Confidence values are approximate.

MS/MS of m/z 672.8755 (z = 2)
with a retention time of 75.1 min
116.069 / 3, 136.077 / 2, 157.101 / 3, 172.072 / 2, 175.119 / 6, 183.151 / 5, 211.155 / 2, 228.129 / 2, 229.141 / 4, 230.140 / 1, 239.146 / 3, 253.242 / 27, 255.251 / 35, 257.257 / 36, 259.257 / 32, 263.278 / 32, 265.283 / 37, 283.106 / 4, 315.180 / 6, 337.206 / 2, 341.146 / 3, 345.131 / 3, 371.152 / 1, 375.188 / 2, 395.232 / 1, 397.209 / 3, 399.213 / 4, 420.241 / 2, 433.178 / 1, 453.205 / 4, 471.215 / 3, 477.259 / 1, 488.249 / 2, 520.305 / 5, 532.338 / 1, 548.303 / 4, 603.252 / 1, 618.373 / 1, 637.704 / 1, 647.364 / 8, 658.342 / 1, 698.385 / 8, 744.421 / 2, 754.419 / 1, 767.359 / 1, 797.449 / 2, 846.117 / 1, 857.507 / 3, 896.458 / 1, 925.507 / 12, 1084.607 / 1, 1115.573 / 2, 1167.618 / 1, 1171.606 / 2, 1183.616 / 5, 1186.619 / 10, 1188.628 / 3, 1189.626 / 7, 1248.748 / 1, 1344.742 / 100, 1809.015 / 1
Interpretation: [TMTpro]-DGAVPLPESR
Certainty: 0.90
Formula: C52[13C]7H98N14[15N]2O19
Calculated mass: 1343.7370 Da
Residues the ladder does not order: P7-S9
Peak assignments: 175.119 = y1+ | 420.241 = b1+ | 471.215 = y4-NH3+ | 477.259 = b2+ | 488.249 = y4+ | 520.305 = a3+ | 548.303 = b3+ | 647.364 = b4+ | 698.385 = y6+ | 744.421 = b5+ | 797.449 = y7+ | 857.507 = b6+ | 925.507 = y9+ | 1344.742 = parent+

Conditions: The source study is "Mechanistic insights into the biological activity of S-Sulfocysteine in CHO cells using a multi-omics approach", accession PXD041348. The specimen is from Cricetulus griseus. The peptides result from digestion with trypsin. Acquired on timsTOF Pro.